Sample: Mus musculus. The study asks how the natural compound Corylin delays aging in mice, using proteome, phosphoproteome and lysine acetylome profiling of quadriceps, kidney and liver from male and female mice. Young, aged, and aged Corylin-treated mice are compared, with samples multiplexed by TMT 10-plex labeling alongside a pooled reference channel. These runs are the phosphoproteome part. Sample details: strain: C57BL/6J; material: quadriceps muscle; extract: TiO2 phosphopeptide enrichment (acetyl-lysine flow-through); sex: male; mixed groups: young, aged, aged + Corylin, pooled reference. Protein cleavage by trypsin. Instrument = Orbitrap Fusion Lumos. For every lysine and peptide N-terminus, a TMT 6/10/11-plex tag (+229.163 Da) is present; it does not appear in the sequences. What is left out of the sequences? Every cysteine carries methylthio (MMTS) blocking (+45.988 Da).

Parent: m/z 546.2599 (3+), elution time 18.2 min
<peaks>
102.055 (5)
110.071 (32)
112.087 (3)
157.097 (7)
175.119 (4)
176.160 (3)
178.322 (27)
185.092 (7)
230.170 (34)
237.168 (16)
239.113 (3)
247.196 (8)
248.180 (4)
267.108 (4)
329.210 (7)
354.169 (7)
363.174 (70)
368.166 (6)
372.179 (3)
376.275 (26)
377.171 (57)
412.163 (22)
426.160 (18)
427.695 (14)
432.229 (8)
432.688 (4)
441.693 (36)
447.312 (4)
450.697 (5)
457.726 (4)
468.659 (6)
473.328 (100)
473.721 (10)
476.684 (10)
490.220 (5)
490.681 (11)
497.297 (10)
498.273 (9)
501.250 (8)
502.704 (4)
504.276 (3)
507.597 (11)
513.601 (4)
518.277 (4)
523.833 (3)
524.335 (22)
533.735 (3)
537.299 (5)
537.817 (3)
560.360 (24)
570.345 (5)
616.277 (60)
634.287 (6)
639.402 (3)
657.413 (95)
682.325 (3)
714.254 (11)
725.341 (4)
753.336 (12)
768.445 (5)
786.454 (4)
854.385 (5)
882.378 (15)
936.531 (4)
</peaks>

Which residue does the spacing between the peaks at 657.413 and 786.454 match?
Between the peaks lies a gap of 129.041, matching glutamate (E), for which the residue mass is 129.043.

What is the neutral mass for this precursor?
1635.758 Da, found by subtracting 1.00728 from the m/z and multiplying the difference by 3.

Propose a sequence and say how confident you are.
SDS(+79.97)DHEPSPK
P(correct): 0.95

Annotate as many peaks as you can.
y1 376.275, y2 473.328, y2^2 237.168, y3 560.360, y4 657.413, y4^2 329.210, y5 786.454, b2 432.229, b4 714.254, b5^2 426.160, b6^2 490.681, y4-18 639.402, y5-18 768.445, b3-98 501.250, b4-98 616.277, b5-98 753.336, b5-98^2 377.171, b6-98 882.378, b6-98^2 441.693, b7-98^2 490.220, b8-98^2 533.735, precursor-98^3 513.601, int PS-28 157.097, int PS 185.092, int HE-28 239.113, int HE 267.108, E immonium 102.055, H immonium 110.071, cleaved tag 230.170

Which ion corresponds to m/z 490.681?
The annotation at m/z 490.681 is b6^2, which stands for the first 6 residues (SDSDHE), charge 2+.

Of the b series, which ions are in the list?
b2, b4, b5 and b6.